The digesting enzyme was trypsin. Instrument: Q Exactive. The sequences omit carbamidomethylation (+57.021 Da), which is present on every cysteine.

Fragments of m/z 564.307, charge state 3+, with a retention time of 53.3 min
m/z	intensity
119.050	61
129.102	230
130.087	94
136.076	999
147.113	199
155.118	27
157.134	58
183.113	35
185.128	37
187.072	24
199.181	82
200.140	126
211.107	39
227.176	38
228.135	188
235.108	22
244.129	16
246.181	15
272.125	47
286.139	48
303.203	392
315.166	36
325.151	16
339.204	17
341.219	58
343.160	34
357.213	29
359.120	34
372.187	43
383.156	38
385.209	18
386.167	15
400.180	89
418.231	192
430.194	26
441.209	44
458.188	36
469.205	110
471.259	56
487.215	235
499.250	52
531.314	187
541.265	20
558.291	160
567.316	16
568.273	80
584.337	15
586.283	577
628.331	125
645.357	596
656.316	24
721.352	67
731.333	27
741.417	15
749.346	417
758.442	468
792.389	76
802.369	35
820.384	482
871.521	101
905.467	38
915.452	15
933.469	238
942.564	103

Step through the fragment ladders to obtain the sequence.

The precursor appears at m/z 564.307 with charge 3+; its neutral mass is 1689.899 Da.

y ions: C-terminus first, starting mass water plus a proton (19.018):
y1 147.113: +128.095 = K
y2 246.181: +99.068 = V
y3 303.203: +57.022 = G
y4 418.231: +115.028 = D
y5 531.314: +113.083 = L/I
y6 645.357: +114.043 = N
y7 758.442: +113.085 = L/I
y8 871.521: +113.079 = L/I
y9 942.564: +71.043 = A
From the final y ion to the whole peptide (MH+): 748.34 = a stretch of undetermined residues

Here is the b series, read from the N-terminus and starting from a proton (1.007):
b? 315.166: +314.159 = maybe K + W; order not shown
b? 372.187: +57.021 = G
b? 487.215: +115.028 = D
b? 586.283: +99.068 = V
b? 749.346: +163.063 = Y
b? 820.384: +71.038 = A
b? 933.469: +113.085 = L/I

From these steps alone: <gap 314.159>GDVYALLNLDGVK. I and L are not distinguished.

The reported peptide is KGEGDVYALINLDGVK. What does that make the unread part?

KGE accounts for the 314.159 gap (calc. 314.159).
Total: 1689.894 Da calculated, 1689.899 Da from the precursor.

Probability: 99%
Labelled peaks: y1-H2O = 129.102, y1-NH3 = 130.087, imm(Y) = 136.076, y1 = 147.113, internal AL-CO = 157.134, internal AL = 185.128, internal GE = 187.072, internal LI-CO = 199.181, internal IN-CO = 200.140, internal LI = 227.176, internal IN = 228.135, b5-H2O^2 = 235.108, y2 = 246.181, internal GDV = 272.125, internal LDG = 286.139, y3 = 303.203, b3 = 315.166, internal LIN = 341.219, internal NLD = 343.160, internal GEGD = 359.120, b4 = 372.187, internal LDGV = 385.209, internal NLDG = 400.180, y4 = 418.231, b5-H2O = 469.205, b5 = 487.215, y5 = 531.314, a6 = 558.291, b6-H2O = 568.273, b6 = 586.283, y6-NH3 = 628.331, y6 = 645.357, a7 = 721.352, b7-H2O = 731.333, y7-NH3 = 741.417, b7 = 749.346, y7 = 758.442, a8 = 792.389, b8-H2O = 802.369, b8 = 820.384, y8 = 871.521, a9 = 905.467, b9-H2O = 915.452, b9 = 933.469, y9 = 942.564